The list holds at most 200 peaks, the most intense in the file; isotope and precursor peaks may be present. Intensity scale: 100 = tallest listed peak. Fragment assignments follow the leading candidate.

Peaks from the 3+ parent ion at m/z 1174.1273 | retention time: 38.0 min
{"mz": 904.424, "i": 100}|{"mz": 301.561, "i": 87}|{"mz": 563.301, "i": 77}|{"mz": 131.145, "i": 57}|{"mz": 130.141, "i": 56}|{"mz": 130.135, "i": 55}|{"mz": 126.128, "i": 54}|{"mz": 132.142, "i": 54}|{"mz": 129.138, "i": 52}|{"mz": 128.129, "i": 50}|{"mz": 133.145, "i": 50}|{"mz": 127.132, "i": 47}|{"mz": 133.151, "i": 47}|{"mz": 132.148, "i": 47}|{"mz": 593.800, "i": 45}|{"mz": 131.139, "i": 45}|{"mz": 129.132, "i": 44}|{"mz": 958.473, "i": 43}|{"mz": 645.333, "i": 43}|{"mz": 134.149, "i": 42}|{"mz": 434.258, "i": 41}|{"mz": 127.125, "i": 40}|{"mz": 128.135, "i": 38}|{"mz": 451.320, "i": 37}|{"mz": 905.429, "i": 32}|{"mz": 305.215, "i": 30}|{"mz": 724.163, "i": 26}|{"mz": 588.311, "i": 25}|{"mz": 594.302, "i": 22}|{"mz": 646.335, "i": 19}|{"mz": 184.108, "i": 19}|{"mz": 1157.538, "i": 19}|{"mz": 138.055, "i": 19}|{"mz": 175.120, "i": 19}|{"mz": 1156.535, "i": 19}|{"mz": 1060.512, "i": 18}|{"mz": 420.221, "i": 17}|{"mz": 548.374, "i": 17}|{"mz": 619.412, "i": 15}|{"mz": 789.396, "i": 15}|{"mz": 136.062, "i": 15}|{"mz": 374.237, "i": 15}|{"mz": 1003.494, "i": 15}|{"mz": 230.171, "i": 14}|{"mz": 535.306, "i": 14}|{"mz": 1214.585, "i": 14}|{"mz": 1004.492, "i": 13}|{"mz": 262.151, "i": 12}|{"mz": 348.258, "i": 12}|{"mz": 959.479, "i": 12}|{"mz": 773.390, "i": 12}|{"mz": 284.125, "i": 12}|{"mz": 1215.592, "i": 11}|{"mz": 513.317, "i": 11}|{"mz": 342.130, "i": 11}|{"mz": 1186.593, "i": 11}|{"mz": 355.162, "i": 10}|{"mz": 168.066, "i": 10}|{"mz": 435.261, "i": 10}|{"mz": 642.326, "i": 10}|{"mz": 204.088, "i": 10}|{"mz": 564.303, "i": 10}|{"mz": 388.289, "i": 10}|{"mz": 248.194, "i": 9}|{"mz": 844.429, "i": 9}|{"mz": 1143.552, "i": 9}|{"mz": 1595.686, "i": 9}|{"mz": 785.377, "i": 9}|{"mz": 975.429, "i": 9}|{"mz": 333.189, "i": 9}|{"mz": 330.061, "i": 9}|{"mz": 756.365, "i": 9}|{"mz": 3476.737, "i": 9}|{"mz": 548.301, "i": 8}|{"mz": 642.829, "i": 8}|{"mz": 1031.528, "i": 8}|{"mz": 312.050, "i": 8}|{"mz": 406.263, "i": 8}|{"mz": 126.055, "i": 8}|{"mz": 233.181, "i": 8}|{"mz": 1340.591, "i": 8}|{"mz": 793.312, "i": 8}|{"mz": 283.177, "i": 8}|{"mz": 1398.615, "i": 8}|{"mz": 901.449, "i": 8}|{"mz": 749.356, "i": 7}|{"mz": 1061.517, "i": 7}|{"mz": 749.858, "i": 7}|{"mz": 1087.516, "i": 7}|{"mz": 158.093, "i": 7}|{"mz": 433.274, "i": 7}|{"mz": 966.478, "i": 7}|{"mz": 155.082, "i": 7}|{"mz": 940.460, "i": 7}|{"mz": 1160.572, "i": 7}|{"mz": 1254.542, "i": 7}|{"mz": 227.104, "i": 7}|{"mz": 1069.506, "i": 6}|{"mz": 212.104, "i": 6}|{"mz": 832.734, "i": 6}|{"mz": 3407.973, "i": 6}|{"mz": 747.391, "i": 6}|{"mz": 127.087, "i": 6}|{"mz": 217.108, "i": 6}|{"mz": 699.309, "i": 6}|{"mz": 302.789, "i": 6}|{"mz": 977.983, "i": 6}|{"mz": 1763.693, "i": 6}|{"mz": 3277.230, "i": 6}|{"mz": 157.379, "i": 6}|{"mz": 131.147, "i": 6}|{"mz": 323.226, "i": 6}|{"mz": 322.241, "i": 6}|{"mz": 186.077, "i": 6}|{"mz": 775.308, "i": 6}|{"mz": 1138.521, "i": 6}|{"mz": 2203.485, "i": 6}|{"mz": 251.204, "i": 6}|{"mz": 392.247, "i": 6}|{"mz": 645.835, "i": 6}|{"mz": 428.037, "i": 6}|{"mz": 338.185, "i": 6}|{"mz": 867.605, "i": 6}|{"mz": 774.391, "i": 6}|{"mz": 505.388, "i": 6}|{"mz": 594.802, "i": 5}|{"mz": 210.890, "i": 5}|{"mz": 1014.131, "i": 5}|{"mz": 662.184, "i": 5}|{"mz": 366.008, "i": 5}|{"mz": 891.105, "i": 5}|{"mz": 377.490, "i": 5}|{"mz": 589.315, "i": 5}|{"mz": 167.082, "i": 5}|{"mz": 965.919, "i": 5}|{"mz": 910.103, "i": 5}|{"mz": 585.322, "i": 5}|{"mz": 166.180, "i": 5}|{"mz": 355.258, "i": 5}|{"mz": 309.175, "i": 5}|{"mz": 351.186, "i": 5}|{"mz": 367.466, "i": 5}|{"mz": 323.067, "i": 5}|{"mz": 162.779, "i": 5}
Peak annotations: reporter ion (126.128), reporter ion (127.125), reporter ion (127.132), reporter ion (128.129), reporter ion (128.135), reporter ion (129.132), reporter ion (129.138), reporter ion (130.135), reporter ion (130.141), reporter ion (131.139), reporter ion (131.145), reporter ion (131.147), reporter ion (132.142), reporter ion (132.148), reporter ion (133.145), reporter ion (133.151), reporter ion (134.149), y1-NH3 (158.093), y1 (175.120), y2 (262.151), internal-PGE (284.125), cleaved tag (305.215), y3 (333.189), internal-PED (342.130), internal-APGE (355.162), a1 (406.263), y4 (420.221), b1 (434.258), b1 isotope (435.261), a2 (535.306), b2 (563.301), b2 isotope (564.303), y6 (588.311), y6 isotope (589.315), y7 (645.333), y7 isotope (646.335), y8-NH3 (756.365), y8 (773.390), y8 isotope (774.391), b4 (789.396), y9 (844.429), y10 (901.449), b5 (904.424), b5 isotope (905.429), y11-H2O (940.460), y11 (958.473), y11 isotope (959.479), b6 (1003.494), b6 isotope (1004.492), b7 (1060.512), b7 isotope (1061.517), y12-H2O (1069.506), y12 (1087.516), b8-CH4SO (1143.552), y13-H3PO4 (1156.535), y13-H3PO4 isotope (1157.538), b9-CH4SO (1214.585), b9-CH4SO isotope (1215.592)
Best match: [+304.2071]-EEPEDVGM[+15.9949]APGEAS[+79.9663]QGS[+79.9663]DS[+79.9663]EGGAQGPASASR 0.75
Precursor neutral mass: 3519.360 Da

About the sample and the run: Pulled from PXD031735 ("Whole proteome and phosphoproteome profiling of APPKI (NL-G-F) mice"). This sample is of Mus musculus origin. Sample conditions: material: brain. Proteolysis: trypsin. Note that the data were acquired on Q Exactive HF with HCD fragmentation.